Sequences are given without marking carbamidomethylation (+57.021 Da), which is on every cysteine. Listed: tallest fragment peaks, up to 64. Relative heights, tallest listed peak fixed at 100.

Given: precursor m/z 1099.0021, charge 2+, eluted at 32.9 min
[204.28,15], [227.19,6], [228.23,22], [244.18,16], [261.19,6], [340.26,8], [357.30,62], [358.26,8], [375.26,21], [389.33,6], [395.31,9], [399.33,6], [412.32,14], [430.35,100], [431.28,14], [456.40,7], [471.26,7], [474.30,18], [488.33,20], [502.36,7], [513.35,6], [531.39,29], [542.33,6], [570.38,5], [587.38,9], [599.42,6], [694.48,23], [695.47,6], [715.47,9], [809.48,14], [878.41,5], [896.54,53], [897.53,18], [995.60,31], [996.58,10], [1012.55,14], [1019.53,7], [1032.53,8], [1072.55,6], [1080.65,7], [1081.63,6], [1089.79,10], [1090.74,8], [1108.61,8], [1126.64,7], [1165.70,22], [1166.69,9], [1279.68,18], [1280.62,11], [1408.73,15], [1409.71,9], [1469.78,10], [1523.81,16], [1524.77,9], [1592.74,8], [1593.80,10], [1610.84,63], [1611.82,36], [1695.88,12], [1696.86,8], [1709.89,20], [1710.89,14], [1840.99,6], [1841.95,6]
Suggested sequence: INEMVSDENGLVSDYTPEGK, almost certain
Modifications: none
Elemental formula: C92H145N23O37S
Mass error: +0.2 ppm
Share of listed intensity explained: 79%
Backbone bonds with an ion: 16 of 19
Measured neutral mass: 2195.990 Da
Peak annotations:
- 430.35: y4
- 1610.84: y15
- 357.30: b3
- 896.54: y8
- 1611.82: y15 isotope
- 995.60: y9
- 531.39: y5
- 694.48: y6
- 1165.70: y11
- 228.23: b2
- 1709.89: y16
- 488.33: b4
- 897.53: y8 isotope
- 1279.68: y12
- 1523.81: y14
- 1408.73: y13
- 204.28: y2
- 412.32: y4-H2O
- 1710.89: y16 isotope
- 431.28: y4 isotope
- 809.48: y7
- 1280.62: y12 isotope
- 996.58: y9 isotope
- 1593.80: y15-NH3
- 1524.77: y14 isotope
- 587.38: b5
- 1166.69: y11 isotope
- 1409.71: y13 isotope
- 1108.61: y10
- 358.26: b3 isotope
- 340.26: b3-NH3
- 1592.74: y15-H2O
- 1032.53: b9
- 471.26: b4-NH3
- 1841.95: y17 isotope
- 1840.99: y17
- 1072.55: b10-NH3
- 513.35: y5-H2O
- 695.47: y6 isotope
- 878.41: y8-H2O
- 570.38: b5-NH3

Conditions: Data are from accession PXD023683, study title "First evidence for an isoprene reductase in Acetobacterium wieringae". Recorded for this sample: organism: enrichment culture (Acetobacterium wieringae and Comamonas sp.); material: cells; medium: H2/bicarbonate minimal medium; treatment: isoprene; time: 10 days. enzyme=trypsin. The instrument was Orbitrap Fusion Lumos, and the fragmentation method was HCD. Fragments were measured at unit resolution, so match them within 0.5 m/z.